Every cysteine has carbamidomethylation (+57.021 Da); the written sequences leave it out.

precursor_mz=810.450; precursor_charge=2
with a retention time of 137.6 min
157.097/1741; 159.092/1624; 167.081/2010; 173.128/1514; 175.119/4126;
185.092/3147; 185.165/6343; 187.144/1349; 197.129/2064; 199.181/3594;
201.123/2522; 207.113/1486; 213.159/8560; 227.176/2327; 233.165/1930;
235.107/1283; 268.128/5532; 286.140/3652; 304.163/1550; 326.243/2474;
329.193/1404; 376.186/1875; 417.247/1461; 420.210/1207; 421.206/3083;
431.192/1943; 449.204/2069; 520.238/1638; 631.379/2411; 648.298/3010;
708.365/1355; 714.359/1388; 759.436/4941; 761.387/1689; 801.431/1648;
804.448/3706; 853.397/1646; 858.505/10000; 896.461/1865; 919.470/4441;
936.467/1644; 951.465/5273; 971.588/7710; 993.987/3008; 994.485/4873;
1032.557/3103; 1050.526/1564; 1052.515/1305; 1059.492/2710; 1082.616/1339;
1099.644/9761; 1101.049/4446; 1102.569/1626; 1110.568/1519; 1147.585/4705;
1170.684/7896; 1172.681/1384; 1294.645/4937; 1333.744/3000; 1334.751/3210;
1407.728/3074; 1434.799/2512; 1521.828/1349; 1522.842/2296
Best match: VILFDLDGTLIDSAK 0.98
Calculated monoisotopic mass: 1618.8818 Da
Intensity explained: 25%
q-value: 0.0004
Protein: Phosphoglycolate phosphatase (gph, O67359)
Interpreted peaks: 420.210 y4 | 804.448 y8 | 919.470 y9 | 1032.557 y10 | 1147.585 y11 | 1294.645 y12 | 1407.728 y13 | 213.159 b2 | 326.243 b3 | 201.123 y2-NH3 | 185.165 a2 | 801.431 prec-H2O++ | 376.186 int(LFD)
Probably mixed in: PSTYAQIVQTLLER/2 at m/z 809.94, with 175.119 y1 | 185.092 b2 | 286.140 b3 | 304.163 y2 | 417.247 y3 | 449.204 b4 | 520.238 b5 | 631.379 y5 | 648.298 b6 | 759.436 y6 | 761.387 b7 | 858.505 y7 | 971.588 y8 | 1099.644 y9 | 1170.684 y10 | 1333.744 y11 | 1434.799 y12 | 1521.828 y13

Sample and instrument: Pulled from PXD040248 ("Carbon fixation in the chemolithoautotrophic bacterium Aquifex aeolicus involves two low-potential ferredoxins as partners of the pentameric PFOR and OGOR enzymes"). Derived from Aquifex aeolicus. The sample: strain: VF5; material: cells; medium: SME mineral medium with H2/CO2 and thiosulfate; time: late exponential phase; extract: soluble fraction. The peptides come from proteins digested with trypsin. Which instrument and fragmentation? Q Exactive and HCD.